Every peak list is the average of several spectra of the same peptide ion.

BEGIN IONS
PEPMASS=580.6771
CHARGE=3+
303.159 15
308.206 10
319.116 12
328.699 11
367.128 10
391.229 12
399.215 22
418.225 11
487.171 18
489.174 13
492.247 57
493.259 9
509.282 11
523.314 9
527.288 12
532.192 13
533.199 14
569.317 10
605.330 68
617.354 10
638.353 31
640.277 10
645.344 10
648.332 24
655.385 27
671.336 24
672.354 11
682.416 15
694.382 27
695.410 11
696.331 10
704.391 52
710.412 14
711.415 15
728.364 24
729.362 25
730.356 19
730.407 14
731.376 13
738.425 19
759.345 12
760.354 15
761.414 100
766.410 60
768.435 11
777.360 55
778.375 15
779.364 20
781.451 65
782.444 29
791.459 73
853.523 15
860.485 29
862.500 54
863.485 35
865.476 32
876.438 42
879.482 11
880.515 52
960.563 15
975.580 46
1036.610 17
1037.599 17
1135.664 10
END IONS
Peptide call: RIETPIAVVGVIGPYR
ID confidence: strong
PTMs: none | Calculated monoisotopic mass: 1739.0094 Da | Backbone bonds with an ion: 7 of 15 | Order not shown by the fragments: R1-I6, G13-R16
Fragment assignments: 492.247: y4, 605.330: y5, 303.159: y5 2+, 704.391: y6, 761.414: y7, 860.485: y8, 710.412: b6, 781.451: b7, 391.229: b7 2+, 880.515: b8, 1036.610: b10, 1135.664: b11, 862.500: b8-H2O, 863.485: b8-NH3, 682.416: a6, 493.259: y4 isotope, 782.444: b7 isotope, 1037.599: b10 isotope

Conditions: The sample derives from Zea mays. The peptide ions were fragmented by CID.